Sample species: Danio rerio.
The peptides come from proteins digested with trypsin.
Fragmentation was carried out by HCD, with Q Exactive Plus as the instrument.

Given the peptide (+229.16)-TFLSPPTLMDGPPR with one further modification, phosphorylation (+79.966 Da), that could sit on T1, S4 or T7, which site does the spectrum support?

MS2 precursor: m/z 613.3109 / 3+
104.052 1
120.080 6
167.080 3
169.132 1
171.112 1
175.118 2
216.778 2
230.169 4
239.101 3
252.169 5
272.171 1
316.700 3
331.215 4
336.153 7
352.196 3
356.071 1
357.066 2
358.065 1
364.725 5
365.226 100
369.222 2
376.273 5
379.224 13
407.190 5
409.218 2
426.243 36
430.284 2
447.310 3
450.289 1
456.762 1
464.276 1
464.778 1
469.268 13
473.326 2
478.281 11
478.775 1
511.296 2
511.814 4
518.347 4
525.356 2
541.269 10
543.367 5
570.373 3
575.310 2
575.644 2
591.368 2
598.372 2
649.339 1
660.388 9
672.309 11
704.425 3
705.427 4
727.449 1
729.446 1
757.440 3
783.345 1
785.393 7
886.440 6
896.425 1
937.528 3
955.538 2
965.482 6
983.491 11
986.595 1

Answer: S4 ((+229.16)-TFLS(+79.97)PPTLMDGPPR). The signal assigned to b1 at 331.215, b2 at 478.281 and b3 at 591.368 is compatible with S4 and not with T1. y8 at 886.440 and y9 at 983.491 can be explained by S4 but not by T7.

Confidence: 99%
Identified fragments: immonium M 104.052, immonium F 120.080, y1 175.118, whole tag 230.169, y2 272.171, b1 331.215, y3-NH3 352.196, y3 369.222, y4-NH3 409.218, y4 426.243, a2 450.289, b2 478.281, y5 541.269, b3 591.368, b4-H3PO4 660.388, y6 672.309, b5-H3PO4 757.440, y7 785.393, y8 886.440, b7-H3PO4 955.538, y9-H2O 965.482, y9 983.491